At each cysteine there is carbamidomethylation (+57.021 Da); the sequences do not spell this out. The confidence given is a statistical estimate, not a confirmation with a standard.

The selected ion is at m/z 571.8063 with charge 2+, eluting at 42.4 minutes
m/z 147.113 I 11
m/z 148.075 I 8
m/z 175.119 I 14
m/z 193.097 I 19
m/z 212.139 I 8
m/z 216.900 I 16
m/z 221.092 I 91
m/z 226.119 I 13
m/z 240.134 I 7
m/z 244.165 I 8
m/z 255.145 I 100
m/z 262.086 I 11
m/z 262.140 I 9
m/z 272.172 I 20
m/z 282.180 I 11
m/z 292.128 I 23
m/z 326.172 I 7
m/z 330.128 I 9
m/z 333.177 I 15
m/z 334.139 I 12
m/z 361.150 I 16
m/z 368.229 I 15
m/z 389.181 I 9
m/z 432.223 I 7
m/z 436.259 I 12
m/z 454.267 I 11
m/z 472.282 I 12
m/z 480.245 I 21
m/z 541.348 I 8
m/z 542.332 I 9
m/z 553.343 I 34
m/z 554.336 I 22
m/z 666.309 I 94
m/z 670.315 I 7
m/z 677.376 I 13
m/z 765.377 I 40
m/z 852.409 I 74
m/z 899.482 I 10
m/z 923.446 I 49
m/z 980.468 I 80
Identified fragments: 147.113 = y1, 244.165 = y2, 542.332 = y5, 899.482 = y8, 226.119 = b3-H2O
Sequences that fit:
1. GSVDELVAQPK (90%)
Formula: C49H83N13O18
Theoretical neutral mass: 1141.5979 Da
Cleavages seen: 4 of 10
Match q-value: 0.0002
Protein: Testis expressed 2 (TEX2, F1MJA6)
Residues: 751-761
Protein's organism: Bos taurus
Order not fixed by the main ion series: G1-V3, D4-L6, V7-Q9
Probably mixed in: YGASVGEFADK, 2+, precursor 572.27. Ions: 221.092 = b2, 262.140 = y2, 292.128 = b3, 333.177 = y3, 480.245 = y4, 666.309 = y6, 765.377 = y7, 852.409 = y8, 923.446 = y9, 980.468 = y10

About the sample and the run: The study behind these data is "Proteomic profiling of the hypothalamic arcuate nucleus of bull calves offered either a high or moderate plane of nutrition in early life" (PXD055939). Sample: Bos taurus. The sample was digested using trypsin. Fragmentation: HCD; instrument: Q Exactive HF.